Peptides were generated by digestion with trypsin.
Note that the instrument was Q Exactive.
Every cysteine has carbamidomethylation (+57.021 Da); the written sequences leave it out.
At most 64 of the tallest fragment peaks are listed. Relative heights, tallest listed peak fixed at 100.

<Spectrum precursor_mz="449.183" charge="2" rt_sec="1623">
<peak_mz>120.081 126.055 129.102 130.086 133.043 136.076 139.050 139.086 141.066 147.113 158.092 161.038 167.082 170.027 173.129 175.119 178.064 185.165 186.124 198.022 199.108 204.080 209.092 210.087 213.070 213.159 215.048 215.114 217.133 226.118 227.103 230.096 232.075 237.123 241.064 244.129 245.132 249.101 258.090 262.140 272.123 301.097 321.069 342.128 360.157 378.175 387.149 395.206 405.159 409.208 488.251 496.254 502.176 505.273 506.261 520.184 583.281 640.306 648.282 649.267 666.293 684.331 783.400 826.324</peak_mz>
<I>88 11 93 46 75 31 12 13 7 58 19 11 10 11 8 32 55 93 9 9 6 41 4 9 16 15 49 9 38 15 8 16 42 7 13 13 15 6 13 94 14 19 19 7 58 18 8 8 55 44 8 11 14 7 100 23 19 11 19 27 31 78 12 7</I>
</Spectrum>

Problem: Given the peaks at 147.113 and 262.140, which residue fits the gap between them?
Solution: A gap of 115.027 fits aspartate (D), residue mass 115.027.

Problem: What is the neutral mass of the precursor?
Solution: Using (m/z − 1.00728) × 2, the mass is 896.351 Da.

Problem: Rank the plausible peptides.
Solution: ACCPFDK - 99%

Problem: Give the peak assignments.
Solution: immonium F 120.081 | y1-H2O 129.102 | y1-NH3 130.086 | immonium C(cam) 133.043 | y1 147.113 | a2 204.080 | b2 232.075 | y2-H2O 244.129 | y2 262.140 | internal-PFD 360.157 | internal-CPF 405.159 | y3 409.208 | y4-H2O 488.251 | y4 506.261 | internal-CPFD 520.184 | y5-H2O 648.282 | y5-NH3 649.267 | y5 666.293 | y6 826.324

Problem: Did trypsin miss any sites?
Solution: No missed cleavages.